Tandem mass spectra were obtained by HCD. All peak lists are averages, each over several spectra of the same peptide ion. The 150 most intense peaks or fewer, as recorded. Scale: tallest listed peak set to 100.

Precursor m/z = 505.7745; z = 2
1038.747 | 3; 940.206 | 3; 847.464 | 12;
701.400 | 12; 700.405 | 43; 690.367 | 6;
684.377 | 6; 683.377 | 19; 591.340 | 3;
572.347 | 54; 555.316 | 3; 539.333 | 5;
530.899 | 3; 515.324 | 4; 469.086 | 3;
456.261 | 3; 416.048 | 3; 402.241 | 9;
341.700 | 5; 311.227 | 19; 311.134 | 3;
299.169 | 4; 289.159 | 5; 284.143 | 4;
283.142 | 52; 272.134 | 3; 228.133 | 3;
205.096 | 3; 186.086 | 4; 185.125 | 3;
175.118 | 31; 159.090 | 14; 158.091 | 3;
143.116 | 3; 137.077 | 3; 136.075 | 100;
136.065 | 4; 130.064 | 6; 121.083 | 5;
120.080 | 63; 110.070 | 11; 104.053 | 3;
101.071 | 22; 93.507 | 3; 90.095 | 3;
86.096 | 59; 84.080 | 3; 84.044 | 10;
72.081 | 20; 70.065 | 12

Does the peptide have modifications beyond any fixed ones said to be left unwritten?
No modification to report.

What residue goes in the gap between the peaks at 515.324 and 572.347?
A gap of 57.023 fits glycine (G), residue mass 57.021.

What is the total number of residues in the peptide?
8 residues long.

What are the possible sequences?
YFQGLLNR, 99%

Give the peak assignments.
175.12: y_1; 289.16: y_2; 402.24: y_3; 515.32: y_4; 572.35: y_5; 700.41: y_6; 847.46: y_7; 311.13: b_2; 158.09: y_1-17; 272.13: y_2-17; 555.32: y_5-17; 683.38: y_6-17; 283.14: a_2; 186.09: internal QG; 228.13: internal LN; 299.17: internal QGL; 84.04: Q-17 immonium; 86.10: L/I immonium; 101.07: Q immonium; 120.08: F immonium; 136.08: Y immonium; 121.08: F immonium M+1; 137.08: Y immonium M+1; 284.14: a_2 M+1; 684.38: y_6-17 M+1; 701.40: y_6 M+1

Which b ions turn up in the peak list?
b2.

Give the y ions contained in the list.
y1, y2, y3, y4, y5, y6 and y7.

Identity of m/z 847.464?
Peak at m/z 847.464, assigned y_7: the last 7 residues (FQGLLNR), charge 1+.

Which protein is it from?
Serum amyloid A-4 protein (Saa4, P31532), residues 82 to 89.